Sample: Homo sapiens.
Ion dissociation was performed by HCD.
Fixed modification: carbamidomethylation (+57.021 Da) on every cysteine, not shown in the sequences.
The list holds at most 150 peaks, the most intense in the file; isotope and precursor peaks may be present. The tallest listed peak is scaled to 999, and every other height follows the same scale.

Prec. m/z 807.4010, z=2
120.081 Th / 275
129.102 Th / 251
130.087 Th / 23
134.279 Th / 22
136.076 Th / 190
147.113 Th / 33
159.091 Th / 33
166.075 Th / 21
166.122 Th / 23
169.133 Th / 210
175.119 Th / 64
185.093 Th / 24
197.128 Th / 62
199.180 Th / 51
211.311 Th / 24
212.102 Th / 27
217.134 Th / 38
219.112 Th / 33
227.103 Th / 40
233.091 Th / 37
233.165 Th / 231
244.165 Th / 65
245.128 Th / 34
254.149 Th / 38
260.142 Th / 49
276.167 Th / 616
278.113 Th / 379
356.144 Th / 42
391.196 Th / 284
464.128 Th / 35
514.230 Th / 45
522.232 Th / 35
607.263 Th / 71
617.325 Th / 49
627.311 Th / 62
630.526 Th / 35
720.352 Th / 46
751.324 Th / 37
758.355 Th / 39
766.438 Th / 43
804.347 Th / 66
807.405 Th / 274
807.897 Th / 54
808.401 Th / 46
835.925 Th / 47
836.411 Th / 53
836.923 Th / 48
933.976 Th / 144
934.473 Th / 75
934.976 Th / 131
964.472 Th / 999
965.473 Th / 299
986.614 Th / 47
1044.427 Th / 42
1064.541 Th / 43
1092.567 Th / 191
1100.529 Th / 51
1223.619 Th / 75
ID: YNLMKPFLSEDTR
Confidence in the match: confident, 99%
Alternative assignments: nothing close
Modifications: none | Theoretical neutral mass: 1612.7919 Da | Share of listed intensity explained: 61% | Cleavages seen: 9 of 12 | Measured neutral mass: 1612.787 Da
Matched peaks: [(175.119, "y1"), (276.167, "y2"), (607.263, "y5"), (720.352, "y6"), (964.472, "y8"), (1092.567, "y9"), (278.113, "b2"), (391.196, "b3"), (522.232, "b4"), (1223.619, "b10"), (807.405, "parent 2+"), (217.134, "internal PF-CO"), (245.128, "internal PF"), (260.142, "internal MK"), (120.081, "imm. F"), (136.076, "imm. Y"), (965.473, "y8 M+1")]